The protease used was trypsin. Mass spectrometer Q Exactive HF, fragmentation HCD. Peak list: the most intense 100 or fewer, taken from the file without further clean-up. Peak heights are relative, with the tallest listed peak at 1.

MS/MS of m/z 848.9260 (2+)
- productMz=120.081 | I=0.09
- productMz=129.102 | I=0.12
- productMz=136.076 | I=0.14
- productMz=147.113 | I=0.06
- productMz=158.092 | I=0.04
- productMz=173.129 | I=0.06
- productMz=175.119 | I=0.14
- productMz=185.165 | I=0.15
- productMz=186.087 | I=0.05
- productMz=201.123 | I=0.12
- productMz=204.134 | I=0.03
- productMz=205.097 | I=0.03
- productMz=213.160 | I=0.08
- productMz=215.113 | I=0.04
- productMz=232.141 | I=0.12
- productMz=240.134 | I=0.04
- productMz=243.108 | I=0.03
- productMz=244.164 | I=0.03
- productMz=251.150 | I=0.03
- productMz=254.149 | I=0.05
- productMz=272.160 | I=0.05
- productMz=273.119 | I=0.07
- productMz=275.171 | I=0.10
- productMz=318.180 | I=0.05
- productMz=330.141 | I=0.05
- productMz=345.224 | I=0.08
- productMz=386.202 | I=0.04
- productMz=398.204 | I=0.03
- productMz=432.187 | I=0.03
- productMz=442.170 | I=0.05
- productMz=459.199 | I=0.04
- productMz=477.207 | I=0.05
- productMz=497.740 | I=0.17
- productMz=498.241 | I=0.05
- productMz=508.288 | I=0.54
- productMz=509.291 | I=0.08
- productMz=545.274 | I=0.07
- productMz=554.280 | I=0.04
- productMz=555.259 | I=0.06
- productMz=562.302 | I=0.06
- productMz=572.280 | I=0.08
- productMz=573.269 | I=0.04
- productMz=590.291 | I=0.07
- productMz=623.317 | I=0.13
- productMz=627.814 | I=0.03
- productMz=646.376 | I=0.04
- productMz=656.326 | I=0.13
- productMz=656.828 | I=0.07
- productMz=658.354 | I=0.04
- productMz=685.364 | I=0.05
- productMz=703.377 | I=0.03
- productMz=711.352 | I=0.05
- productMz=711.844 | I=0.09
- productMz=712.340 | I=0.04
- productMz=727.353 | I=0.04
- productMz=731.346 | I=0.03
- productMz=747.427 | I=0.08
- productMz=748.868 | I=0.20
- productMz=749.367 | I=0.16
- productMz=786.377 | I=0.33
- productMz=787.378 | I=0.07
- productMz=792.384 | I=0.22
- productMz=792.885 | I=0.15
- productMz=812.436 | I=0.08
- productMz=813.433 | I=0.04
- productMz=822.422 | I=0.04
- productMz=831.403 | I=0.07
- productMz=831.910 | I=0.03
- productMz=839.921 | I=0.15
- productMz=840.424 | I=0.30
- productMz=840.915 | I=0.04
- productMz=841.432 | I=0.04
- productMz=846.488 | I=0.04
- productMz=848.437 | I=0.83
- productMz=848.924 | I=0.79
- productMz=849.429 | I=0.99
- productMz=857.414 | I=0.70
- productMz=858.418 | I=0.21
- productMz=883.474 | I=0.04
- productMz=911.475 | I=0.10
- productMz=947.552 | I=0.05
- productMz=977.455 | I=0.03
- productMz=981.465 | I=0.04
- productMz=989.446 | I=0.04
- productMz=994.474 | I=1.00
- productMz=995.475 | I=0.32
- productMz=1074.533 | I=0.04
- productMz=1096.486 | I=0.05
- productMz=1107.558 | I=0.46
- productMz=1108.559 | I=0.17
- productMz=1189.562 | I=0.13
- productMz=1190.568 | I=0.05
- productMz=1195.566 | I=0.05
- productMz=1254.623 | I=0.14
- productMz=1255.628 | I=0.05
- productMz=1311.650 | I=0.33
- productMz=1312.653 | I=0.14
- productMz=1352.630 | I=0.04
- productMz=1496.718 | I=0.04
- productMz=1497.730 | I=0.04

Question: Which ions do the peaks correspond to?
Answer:
| m/z | ion |
|---|---|
| 120.081 | imm. F |
| 136.076 | imm. Y |
| 158.092 | y1-NH3 |
| 173.129 | a2 |
| 175.119 | y1 |
| 186.087 | internal GQ |
| 201.123 | b2 |
| 205.097 | internal GF |
| 215.113 | y2-NH3 |
| 232.141 | y2 |
| 240.134 | b3-H2O |
| 243.108 | internal GQG |
| 251.150 | internal LH |
| 273.119 | internal SGQ |
| 318.180 | internal GFL |
| 330.141 | internal SGQG |
| 345.224 | y3 |
| 386.202 | b4 |
| 497.740 | y8^2 |
| 498.241 | y8^2 iso1 |
| 508.288 | y4 |
| 509.291 | y4 iso1 |
| 545.274 | y9-H2O^2 |
| 554.280 | y9^2 |
| 562.302 | a6 |
| 572.280 | b6-H2O |
| 573.269 | b6-NH3 |
| 590.291 | b6 |
| 623.317 | y5 |
| 627.814 | y10^2 |
| 656.326 | y11^2 |
| 656.828 | y11^2 iso1 |
| 685.364 | b7-H2O |
| 703.377 | b7 |
| 711.352 | y12-H2O^2 |
| 711.844 | y12-NH3^2 |
| 712.340 | y12-NH3^2 iso1 |
| 748.868 | y13^2 |
| 749.367 | y13^2 iso1 |
| 786.377 | y6 |
| 787.378 | y6 iso1 |
| 792.384 | y14^2 |
| 792.885 | y14^2 iso1 |
| 822.422 | b8-H2O |
| 839.921 | prec-H2O^2 |
| 840.424 | prec-H2O^2 iso1 |
| 848.924 | prec^2 |
| 849.429 | prec^2 iso1 |
| 857.414 | y7 |
| 858.418 | y7 iso1 |
| 883.474 | a9 |
| 911.475 | b9 |
| 977.455 | y8-NH3 |
| 994.474 | y8 |
| 995.475 | y8 iso1 |
| 1074.533 | b10 |
| 1107.558 | y9 |
| 1108.559 | y9 iso1 |
| 1189.562 | b11 |
| 1190.568 | b11 iso1 |
| 1254.623 | y10 |
| 1255.628 | y10 iso1 |
| 1311.650 | y11 |
| 1312.653 | y11 iso1 |
| 1352.630 | b12 |
| 1496.718 | y13 |
| 1497.730 | y13 iso1 |

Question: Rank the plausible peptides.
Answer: LSGQGFLHAYDYLGR
Chance of being right: 0.99

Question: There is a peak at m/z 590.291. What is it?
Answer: m/z 590.291: b6, the first 6 residues (LSGQGF), charge 1+.

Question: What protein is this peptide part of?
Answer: Carboxypeptidase Q (SAMN05192545_3094, A0ABY0UVB2, Maribacter dokdonensis), residues 380 to 394 (shared; other genes: 1).

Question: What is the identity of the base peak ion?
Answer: The ion observed at m/z 994.474 is y8. It represents the last 8 residues (HAYDYLGR), charge 1+.

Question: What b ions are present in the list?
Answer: b2, b4, b6, b7, b9, b10, b11 and b12.